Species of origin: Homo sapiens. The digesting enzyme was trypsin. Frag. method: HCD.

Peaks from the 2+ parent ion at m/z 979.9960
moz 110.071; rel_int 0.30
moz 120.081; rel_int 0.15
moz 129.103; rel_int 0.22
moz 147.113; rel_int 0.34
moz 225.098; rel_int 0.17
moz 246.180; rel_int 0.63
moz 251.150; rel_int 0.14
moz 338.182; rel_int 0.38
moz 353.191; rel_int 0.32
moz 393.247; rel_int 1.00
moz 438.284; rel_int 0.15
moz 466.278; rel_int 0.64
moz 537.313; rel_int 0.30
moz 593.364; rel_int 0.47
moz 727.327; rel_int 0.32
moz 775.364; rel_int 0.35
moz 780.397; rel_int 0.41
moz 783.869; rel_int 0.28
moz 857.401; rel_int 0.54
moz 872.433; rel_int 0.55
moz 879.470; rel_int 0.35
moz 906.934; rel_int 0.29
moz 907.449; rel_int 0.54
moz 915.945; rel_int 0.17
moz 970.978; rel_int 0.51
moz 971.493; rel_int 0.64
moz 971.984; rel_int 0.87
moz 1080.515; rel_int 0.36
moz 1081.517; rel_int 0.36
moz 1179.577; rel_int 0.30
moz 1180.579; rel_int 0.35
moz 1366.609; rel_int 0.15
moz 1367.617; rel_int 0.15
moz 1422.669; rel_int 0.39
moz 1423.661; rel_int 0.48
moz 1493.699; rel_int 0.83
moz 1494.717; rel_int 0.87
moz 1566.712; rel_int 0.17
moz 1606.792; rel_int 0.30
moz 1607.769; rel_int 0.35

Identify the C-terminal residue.
K, that is, lysine.

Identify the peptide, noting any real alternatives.
KSHIANEVEENDSIFVK - 99%

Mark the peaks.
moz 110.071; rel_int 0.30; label H immonium
moz 120.081; rel_int 0.15; label F immonium
moz 129.103; rel_int 0.22; label y1-H2O
moz 147.113; rel_int 0.34; label y1
moz 225.098; rel_int 0.17; label internal SH
moz 246.180; rel_int 0.63; label y2
moz 251.150; rel_int 0.14; label internal HI
moz 338.182; rel_int 0.38; label internal SHI
moz 353.191; rel_int 0.32; label b3
moz 393.247; rel_int 1.00; label y3
moz 438.284; rel_int 0.15; label a4
moz 466.278; rel_int 0.64; label b4
moz 537.313; rel_int 0.30; label b5
moz 593.364; rel_int 0.47; label y5
moz 727.327; rel_int 0.32; label b13 2+
moz 775.364; rel_int 0.35; label b14-NH3 2+
moz 780.397; rel_int 0.41; label b7
moz 783.869; rel_int 0.28; label b14 2+
moz 857.401; rel_int 0.54; label b15 2+
moz 872.433; rel_int 0.55; label y15 2+
moz 879.470; rel_int 0.35; label b8
moz 906.934; rel_int 0.29; label b16 2+
moz 907.449; rel_int 0.54; label ?
moz 915.945; rel_int 0.17; label y16 2+
moz 970.978; rel_int 0.51; label precursor-H2O 2+
moz 971.493; rel_int 0.64; label precursor-NH3 2+
moz 971.984; rel_int 0.87; label ?
moz 1080.515; rel_int 0.36; label y9
moz 1081.517; rel_int 0.36; label y9 isotope
moz 1179.577; rel_int 0.30; label y10
moz 1180.579; rel_int 0.35; label y10 isotope
moz 1366.609; rel_int 0.15; label b12
moz 1367.617; rel_int 0.15; label b12 isotope
moz 1422.669; rel_int 0.39; label y12
moz 1423.661; rel_int 0.48; label y12 isotope
moz 1493.699; rel_int 0.83; label y13
moz 1494.717; rel_int 0.87; label ?
moz 1566.712; rel_int 0.17; label b14
moz 1606.792; rel_int 0.30; label y14
moz 1607.769; rel_int 0.35; label ?

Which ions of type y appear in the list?
y1, y2, y3, y5, y9, y10, y12, y13, y14, y15 and y16.

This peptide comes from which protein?
Fanconi anemia group D2 protein (FANCD2, Q9BXW9), residues 34 to 50.